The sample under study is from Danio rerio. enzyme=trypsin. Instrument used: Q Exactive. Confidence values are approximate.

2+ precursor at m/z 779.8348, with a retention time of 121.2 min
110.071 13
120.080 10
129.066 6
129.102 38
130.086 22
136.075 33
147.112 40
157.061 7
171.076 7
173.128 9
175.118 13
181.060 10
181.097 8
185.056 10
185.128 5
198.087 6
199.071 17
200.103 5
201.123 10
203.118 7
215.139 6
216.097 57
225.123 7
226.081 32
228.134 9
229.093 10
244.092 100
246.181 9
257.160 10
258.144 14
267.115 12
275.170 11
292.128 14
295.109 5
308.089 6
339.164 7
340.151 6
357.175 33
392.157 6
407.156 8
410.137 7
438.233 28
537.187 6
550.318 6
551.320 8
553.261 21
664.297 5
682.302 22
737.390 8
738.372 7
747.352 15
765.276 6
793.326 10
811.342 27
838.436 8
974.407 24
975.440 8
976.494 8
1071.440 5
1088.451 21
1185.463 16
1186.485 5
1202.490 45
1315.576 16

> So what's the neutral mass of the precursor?
First m/z − 1.00728, then × 2: 1557.655 Da.

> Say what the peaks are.
129.102 is y1-H2O+; 130.086 is y1-NH3+; 136.075 is imm. Y; 147.112 is y1+; 216.097 is a2+; 226.081 is b2-H2O+; 228.134 is internal-IN; 229.093 is internal-NN; 244.092 is b2+; 257.160 is y2-H2O+; 258.144 is y2-NH3+; 275.170 is y2+; 292.128 is internal-YQ; 339.164 is b3-H2O+; 340.151 is b3-NH3+; 357.175 is b3+; 392.157 is internal-NNY; 407.156 is internal-NYE; 438.233 is y3+; 553.261 is y4+; 664.297 is y5-H2O+; 682.302 is y5+; 793.326 is y6-H2O+; 811.342 is y6+; 974.407 is y7+; 1088.451 is y8+; 1185.463 is y9-NH3+; 1202.490 is y9+; 1315.576 is y10+

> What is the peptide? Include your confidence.
NEINNYEEDYQK (near certain)